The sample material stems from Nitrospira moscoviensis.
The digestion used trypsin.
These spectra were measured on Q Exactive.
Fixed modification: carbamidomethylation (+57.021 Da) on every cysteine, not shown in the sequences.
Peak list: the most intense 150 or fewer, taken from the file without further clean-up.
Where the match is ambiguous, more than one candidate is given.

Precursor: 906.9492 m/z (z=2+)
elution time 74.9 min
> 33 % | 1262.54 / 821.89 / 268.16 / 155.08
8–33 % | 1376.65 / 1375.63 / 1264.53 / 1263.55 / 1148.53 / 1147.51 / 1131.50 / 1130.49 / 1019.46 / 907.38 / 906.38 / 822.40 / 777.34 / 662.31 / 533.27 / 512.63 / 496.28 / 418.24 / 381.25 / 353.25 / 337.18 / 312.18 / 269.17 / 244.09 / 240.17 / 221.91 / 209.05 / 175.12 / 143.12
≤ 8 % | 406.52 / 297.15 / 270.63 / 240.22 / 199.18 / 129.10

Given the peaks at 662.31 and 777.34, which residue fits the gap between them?
The gap comes to 115.03. The residue that fits is aspartate (D), residue mass 115.03.

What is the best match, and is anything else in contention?
AVPGLIDQLEDEDATAR (0.99)

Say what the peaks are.
175.12 (y1) | 418.24 (y4) | 533.27 (y5) | 662.31 (y6) | 777.34 (y7) | 1019.46 (y9) | 1147.51 (y10) | 1262.54 (y11) | 1375.63 (y12) | 821.89 (y15 2+) | 268.16 (b3) | 1130.49 (y10-NH3) | 143.12 (a2) | 240.17 (a3) | 155.08 (internal-PG) | 244.09 (internal-DQ) | 381.25 (internal-PGLI) | 496.28 (internal-PGLID) | 269.17 (b3 iso1) | 1131.50 (y10-NH3 iso1)

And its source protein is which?
HEAT repeat domain-containing protein (NITMOv2_1090, A0A0K2G975), residues 32 to 48.

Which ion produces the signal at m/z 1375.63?
m/z 1375.63 corresponds to y12, i.e. the last 12 residues (IDQLEDEDATAR), charge 1+.